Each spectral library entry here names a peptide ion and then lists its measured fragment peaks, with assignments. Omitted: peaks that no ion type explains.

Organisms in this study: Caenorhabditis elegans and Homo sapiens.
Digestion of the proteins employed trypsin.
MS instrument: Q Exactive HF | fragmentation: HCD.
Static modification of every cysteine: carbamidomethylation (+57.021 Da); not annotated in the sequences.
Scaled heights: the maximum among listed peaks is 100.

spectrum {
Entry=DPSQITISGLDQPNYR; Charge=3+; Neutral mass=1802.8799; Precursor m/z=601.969
136.076, 30 <Y immonium>; 158.093, 7 <y1-NH3>; 175.119, 28 <y1>; 185.093, 18 <a2>
213.087, 20 <b2>; 275.143, 15 <y4(2+)>; 295.139, 10 <PSQ-H2O internal>; 313.152, 25 <PSQ internal>
321.156, 9 <y2-NH3>; 338.183, 9 <y2>; 373.172, 12 <SGLD internal>; 410.166, 11 <b4-H2O>
426.234, 9 <PSQI internal>; 428.178, 22 <b4>; 452.225, 11 <y3>; 532.250, 12 <y4-NH3>
541.262, 19 <b5>; 549.279, 100 <y4>; 624.300, 19 <b6-H2O>; 642.309, 19 <b6>
660.314, 24 <y5-NH3>; 677.337, 33 <y5>; 737.378, 10 <b7-H2O>; 792.367, 33 <y6>
}
Est. probability: 0.99

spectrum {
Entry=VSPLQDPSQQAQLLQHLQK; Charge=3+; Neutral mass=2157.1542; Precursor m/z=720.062
159.113, 34 <a2>; 183.149, 100 <PL-CO internal>; 185.092, 16 <SP internal>; 187.108, 23 <b2>
200.103, 14 <QA internal>; 211.144, 46 <PL internal>; 242.150, 17 <LQ internal>; 244.093, 18 <QD internal>
257.161, 14 <y2-H2O>; 258.144, 24 <y2-NH3>; 266.151, 11 <b3-H2O>; 275.171, 23 <y2>
295.140, 13 <PSQ-H2O internal>; 313.150, 15 <PSQ internal>; 339.202, 42 <PLQ internal>; 357.175, 13 <LQD internal>
379.208, 19 <LQH internal>; 388.256, 24 <y3>; 428.178, 12 <QDPS internal>; 441.209, 18 <PSQQ internal>
454.230, 87 <PLQD internal>; 492.295, 12 <LLQH internal>; 525.315, 56 <y4>; 636.349, 16 <y5-NH3>
638.311, 13 <PLQDPS internal>; 640.304, 11 <PSQQAQ internal>; 653.373, 34 <y5>; 659.370, 11 <y11-NH3(2+)>
711.399, 12 <y12(2+)>; 751.412, 21 <y13-NH3(2+)>; 759.924, 83 <y13(2+)>; 817.439, 21 <y14(2+)>
872.463, 14 <y15-H2O(2+)>; 872.956, 32 <y15-NH3(2+)>; 879.542, 45 <y7>; 881.459, 10 <y15(2+)>
986.535, 11 <y17(2+)>; 990.572, 23 <y8-NH3>; 1007.606, 28 <y8>; 1078.641, 40 <y9>
1189.666, 11 <y10-NH3>; 1206.693, 23 <y10>; 1518.833, 24 <y13>
}
Est. probability: 0.99

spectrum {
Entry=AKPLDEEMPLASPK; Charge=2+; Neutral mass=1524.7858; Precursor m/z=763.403
129.102, 100 <y1-H2O>; 130.087, 14 <y1-NH3>; 147.113, 18 <y1>; 183.113, 7 <b2-NH3>
200.139, 15 <b2>; 226.155, 9 <y2-H2O>; 244.166, 28 <y2>; 282.181, 5 <PLA internal>
326.171, 20 <PLD internal>; 331.200, 18 <y3>; 402.234, 5 <y4>; 455.213, 7 <PLDE internal>
584.258, 9 <PLDEE internal>; 612.374, 26 <y6>; 663.834, 38 <y12(2+)>; 715.295, 8 <PLDEEM internal>
727.882, 4 <y13(2+)>; 743.415, 12 <y7>; 872.455, 8 <y8>; 1001.497, 12 <y9>
1116.527, 35 <y10>; 1229.612, 14 <y11>; 1326.661, 21 <y12>
}
Est. probability: 0.99

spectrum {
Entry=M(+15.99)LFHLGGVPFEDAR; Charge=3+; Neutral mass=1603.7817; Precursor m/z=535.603
120.081, 71 <F immonium>; 143.118, 19 <LG-CO internal>; 158.093, 9 <y1-NH3>; 171.113, 10 <LG internal>
175.119, 34 <y1>; 197.129, 9 <b2-CH4SO>; 217.134, 31 <PF-CO internal>; 233.131, 12 <a2>
245.130, 12 <PF internal>; 246.156, 100 <y2>; 251.150, 11 <HL internal>; 261.126, 9 <b2>
285.134, 6 <FH internal>; 361.183, 10 <y3>; 365.191, 6 <HLGG internal>; 367.677, 36 <y6(2+)>
398.217, 7 <LFH internal>; 408.199, 6 <b3>; 481.258, 7 <b4-CH4SO>; 489.200, 8 <PFED internal>
490.224, 24 <y4>; 545.252, 13 <b4>; 630.343, 8 <a5>; 637.295, 54 <y5>
658.340, 7 <b5>; 708.380, 10 <b7-CH4SO>; 734.348, 52 <y6>; 772.384, 22 <b7>
843.451, 7 <a8>; 871.450, 9 <b8>
}
Est. probability: 0.99